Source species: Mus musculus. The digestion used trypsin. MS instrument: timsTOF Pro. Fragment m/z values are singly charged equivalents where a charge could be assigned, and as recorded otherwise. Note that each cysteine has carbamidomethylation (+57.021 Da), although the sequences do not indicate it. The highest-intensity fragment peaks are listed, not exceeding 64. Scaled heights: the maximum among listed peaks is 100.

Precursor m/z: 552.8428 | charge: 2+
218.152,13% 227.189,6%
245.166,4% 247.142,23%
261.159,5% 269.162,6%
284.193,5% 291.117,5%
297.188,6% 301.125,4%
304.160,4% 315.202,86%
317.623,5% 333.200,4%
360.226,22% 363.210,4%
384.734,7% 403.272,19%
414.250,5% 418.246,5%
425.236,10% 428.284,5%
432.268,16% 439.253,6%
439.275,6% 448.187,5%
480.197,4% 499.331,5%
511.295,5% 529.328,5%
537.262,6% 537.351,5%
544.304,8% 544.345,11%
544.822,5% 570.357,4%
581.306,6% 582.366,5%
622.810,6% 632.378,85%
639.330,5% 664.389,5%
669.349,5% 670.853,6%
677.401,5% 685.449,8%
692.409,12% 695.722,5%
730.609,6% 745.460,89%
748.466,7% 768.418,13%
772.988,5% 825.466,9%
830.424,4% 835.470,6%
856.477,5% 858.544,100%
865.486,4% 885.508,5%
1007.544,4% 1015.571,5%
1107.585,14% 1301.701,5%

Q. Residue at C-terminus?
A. Lysine, written K.

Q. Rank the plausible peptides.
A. VFLLGFIPAK
Confidence: 99%

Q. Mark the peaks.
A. 218.152 = y2 | 247.142 = b2 | 261.159 = internal FL | 315.202 = y3 | 360.226 = b3 | 428.284 = y4 | 632.378 = y6 | 677.401 = b6 | 745.460 = y7 | 858.544 = y8

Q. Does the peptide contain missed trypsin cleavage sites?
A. None present.

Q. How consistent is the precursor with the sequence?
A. Error -2.9 ppm vs. calculated m/z 552.8444.

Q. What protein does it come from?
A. Regulator of nonsense transcripts 1 (Upf1, Q9EPU0), residues 186 to 195.

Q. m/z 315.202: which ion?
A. That's y3 at m/z 315.202, in other words the last 3 residues (PAK), charge 1+.